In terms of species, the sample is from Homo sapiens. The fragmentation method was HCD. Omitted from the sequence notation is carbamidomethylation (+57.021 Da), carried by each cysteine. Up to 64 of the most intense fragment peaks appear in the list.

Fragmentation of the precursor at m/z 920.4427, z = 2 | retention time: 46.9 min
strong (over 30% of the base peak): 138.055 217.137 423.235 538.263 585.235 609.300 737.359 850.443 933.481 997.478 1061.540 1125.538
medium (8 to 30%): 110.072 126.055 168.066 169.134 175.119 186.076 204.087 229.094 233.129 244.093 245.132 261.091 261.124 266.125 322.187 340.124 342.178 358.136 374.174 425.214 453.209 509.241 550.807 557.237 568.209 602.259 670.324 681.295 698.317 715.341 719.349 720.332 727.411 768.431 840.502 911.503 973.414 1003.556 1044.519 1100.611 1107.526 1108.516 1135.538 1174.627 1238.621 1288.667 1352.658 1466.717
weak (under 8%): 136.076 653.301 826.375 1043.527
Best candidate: LMENNIQM(ox)IQADTFR, probability 99%
Elemental formula: C77H126N22O26S2
Monoisotopic mass: 1838.8655 Da
Bonds covered: 13 of 14
Protein's organism: Homo sapiens
Peaks accounted for:
- 1125.538: y(9)
- 737.359: y(6)
- 1061.540: y(9)-CH4SO
- 850.443: y(7)
- 609.300: y(5)
- 997.478: y(8)
- 423.235: y(3)
- 217.137: a(2)
- 933.481: y(8)-CH4SO
- 538.263: y(4)
- 585.235: b(5)-NH3
- 1108.516: y(9)-NH3
- 602.259: b(5)
- 1238.621: y(10)
- 245.132: b(2)
- 1174.627: y(10)-CH4SO
- 715.341: b(6)
- 175.119: y(1)
- 698.317: b(6)-NH3
- 340.124: internal-ENN-H2O
- 1288.667: y(11)-CH4SO
- 358.136: internal-ENN
- 1352.658: y(11)
- 229.094: internal-NN
- 322.187: y(2)
- 342.178: internal-NNI
- 1466.717: y(12)
- 720.332: y(6)-NH3
- 1107.526: y(9)-H2O
- 261.091: internal-ME
- 973.414: b(8)-NH3
- 244.093: internal-EN
- 374.174: b(3)
- 719.349: y(6)-H2O
- 826.375: b(7)-NH3